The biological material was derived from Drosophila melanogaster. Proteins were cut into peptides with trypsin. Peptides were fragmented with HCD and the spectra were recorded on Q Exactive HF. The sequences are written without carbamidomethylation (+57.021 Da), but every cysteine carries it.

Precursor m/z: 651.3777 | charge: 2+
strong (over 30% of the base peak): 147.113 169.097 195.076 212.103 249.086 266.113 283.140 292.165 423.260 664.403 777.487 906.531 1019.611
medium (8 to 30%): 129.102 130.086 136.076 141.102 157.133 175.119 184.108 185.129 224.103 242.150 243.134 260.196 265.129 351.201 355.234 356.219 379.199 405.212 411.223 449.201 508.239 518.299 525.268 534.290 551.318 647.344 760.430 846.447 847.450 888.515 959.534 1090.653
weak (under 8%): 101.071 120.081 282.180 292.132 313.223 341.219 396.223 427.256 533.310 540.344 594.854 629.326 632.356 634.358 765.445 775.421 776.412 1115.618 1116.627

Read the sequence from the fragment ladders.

Precursor m/z = 651.3777, charge = 2+, neutral mass = 1300.741 Da.

Series: y; read from: C-terminus; start: water plus a proton (19.018):
y1 147.113: +128.095 = K
y2 260.196: +113.083 = L/I
y3 423.260: +163.064 = Y
y4 551.318: +128.058 = Q
y5 664.403: +113.085 = L/I
y6 777.487: +113.084 = L/I
y7 906.531: +129.044 = E
y8 1019.611: +113.080 = L/I
y9 1090.653: +71.042 = A
From the last y ion to the intact peptide (MH+): 211.10 = maybe N + P; order not shown

Stepping through the b ions from the N-terminus, beginning from a proton (1.007):
b2 212.103: +211.096 = maybe N + P; order not shown
b3 283.140: +71.037 = A
b4 396.223: +113.083 = L/I
b5 525.268: +129.045 = E

Result: [gap 211.096]ALELLQYLK, incomplete where a mass is shown. L = Leu or Ile.

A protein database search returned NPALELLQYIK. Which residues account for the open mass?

211.096: NP, 211.096 by calculation
Its calculated mass is 1300.739 Da, and the precursor gives 1300.741.

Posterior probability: 0.99
Fragment ions: imm Q 101.071, y1-H2O 129.102, y1-NH3 130.086, imm Y 136.076, PA-CO internal 141.102, y1 147.113, PA internal 169.097, a2 184.108, b2-NH3 195.076, b2 212.103, LE internal 243.134, y2 260.196, b3-H2O 265.129, b3-NH3 266.113, PAL internal 282.180, b3 283.140, QY internal 292.132, LLQ internal 355.234, LEL internal 356.219, b4-NH3 379.199, b4 396.223, LQY internal 405.212, PALE internal 411.223, y3 423.260, ALEL internal 427.256, b5-NH3 508.239, LLQY internal 518.299, b5 525.268, y4-H2O 533.310, y4-NH3 534.290, y4 551.318, y5 664.403, y6 777.487, y7-H2O 888.515, y7 906.531, y8 1019.611, y9 1090.653
Likely co-fragmented peptide: ALGVLASLVWDR (2+, m/z 650.38): y1 175.119, b2 185.129, b3 242.150, b4 341.219, y7 846.447, y8 959.534, y10 1115.618